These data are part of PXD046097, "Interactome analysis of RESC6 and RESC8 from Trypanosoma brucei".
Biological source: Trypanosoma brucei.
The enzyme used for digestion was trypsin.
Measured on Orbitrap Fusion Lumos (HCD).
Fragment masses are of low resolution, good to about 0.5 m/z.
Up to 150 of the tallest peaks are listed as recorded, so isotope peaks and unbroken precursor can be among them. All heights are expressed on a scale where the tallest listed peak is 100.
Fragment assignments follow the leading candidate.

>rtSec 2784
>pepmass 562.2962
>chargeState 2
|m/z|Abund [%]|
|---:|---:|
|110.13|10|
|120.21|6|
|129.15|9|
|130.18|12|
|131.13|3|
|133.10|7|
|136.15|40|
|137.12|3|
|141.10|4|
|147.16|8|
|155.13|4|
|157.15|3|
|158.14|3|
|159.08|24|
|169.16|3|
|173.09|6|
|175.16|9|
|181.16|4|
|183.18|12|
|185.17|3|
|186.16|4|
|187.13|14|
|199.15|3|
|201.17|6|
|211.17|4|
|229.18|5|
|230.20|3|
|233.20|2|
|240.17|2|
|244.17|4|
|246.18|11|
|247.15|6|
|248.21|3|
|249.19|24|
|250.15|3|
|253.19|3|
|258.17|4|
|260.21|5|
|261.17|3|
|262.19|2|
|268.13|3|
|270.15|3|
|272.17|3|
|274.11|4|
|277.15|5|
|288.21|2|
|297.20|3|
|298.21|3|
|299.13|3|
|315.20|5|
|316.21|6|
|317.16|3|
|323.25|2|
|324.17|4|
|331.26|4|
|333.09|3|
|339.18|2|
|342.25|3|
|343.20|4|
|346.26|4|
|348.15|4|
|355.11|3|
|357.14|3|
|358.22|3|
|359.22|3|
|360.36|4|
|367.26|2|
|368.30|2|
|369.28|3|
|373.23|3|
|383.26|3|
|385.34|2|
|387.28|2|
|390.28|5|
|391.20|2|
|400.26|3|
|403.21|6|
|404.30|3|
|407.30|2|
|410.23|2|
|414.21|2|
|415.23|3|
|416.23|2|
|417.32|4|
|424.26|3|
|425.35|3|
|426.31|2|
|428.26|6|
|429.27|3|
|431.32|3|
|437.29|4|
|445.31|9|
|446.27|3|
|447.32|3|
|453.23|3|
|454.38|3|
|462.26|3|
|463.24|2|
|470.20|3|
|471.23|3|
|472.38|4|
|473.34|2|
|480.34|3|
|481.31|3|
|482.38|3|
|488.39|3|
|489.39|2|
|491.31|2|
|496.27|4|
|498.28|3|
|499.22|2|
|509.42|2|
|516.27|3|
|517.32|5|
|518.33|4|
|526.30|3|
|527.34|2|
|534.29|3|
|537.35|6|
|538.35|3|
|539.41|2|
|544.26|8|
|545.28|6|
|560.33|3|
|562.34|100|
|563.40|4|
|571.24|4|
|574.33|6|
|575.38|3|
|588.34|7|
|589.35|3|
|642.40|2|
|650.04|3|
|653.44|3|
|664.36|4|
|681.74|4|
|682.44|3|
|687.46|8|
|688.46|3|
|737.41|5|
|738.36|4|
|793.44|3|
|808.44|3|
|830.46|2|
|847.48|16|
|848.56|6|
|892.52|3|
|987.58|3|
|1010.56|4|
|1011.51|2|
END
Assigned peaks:
147.16 → y1
260.21 → y2
331.26 → y3
445.31 → y4
574.33 → y5
687.46 → y6
847.48 → y7
424.26 → y7^2+
1010.56 → y8
277.15 → b2
437.29 → b3
793.44 → b6
129.15 → y1-H2O
130.18 → y1-NH3
428.26 → y4-NH3
830.46 → y7-NH3
249.19 → a2
136.15 → Y immonium
446.27 → y4 13C
575.38 → y5 13C
688.46 → y6 13C
848.56 → y7 13C
1011.51 → y8 13C
Best match: LYC[+57.0215]LENAIK
Match confidence: 0.99
Alternatives: n/a
From protein: Succinyl-CoA:3-ketoacid-coenzyme A transferase (Tb11.02.0290, Q386P1); Position in protein: 168-176; Observed mass: 1122.578 Da; Order taken from the database: none